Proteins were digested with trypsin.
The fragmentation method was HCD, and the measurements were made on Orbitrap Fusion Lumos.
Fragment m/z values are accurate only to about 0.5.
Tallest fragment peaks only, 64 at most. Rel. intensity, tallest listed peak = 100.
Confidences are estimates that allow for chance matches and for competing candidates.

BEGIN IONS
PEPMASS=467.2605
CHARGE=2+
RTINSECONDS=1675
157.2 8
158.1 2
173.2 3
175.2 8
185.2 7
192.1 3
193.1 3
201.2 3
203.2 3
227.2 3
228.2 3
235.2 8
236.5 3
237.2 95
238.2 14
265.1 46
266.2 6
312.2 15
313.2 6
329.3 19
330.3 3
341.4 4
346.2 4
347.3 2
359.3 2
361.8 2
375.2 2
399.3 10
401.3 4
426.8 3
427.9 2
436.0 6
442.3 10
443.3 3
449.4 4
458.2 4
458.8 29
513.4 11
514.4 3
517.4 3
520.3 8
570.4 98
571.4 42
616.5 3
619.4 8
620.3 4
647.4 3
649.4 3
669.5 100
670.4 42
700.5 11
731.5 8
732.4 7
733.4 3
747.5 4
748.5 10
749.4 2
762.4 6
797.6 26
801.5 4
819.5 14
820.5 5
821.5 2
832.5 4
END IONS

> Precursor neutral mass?
932.506 Da, calculated as (m/z − 1.00728) × 2.

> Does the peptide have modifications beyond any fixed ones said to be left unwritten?
No modifications to list.

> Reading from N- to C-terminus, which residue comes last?
Arginine, symbol R.

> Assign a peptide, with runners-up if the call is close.
TYVGAIPGR - 99%

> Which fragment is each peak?
y1-H2O (157.2) | y1 (175.2) | a2 (237.2) | b2 (265.1) | y3-NH3 (312.2) | y3 (329.3) | b3-H2O (346.2) | y4 (442.3) | y4 M+1 (443.3) | y5 (513.4) | y5 M+1 (514.4) | y6 (570.4) | y6 M+1 (571.4) | y7 (669.5) | y7 M+1 (670.4) | a8 (731.5) | y8 (832.5)

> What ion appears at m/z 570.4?
m/z 570.4 represents y6, namely the last 6 residues (GAIPGR), charge 1+.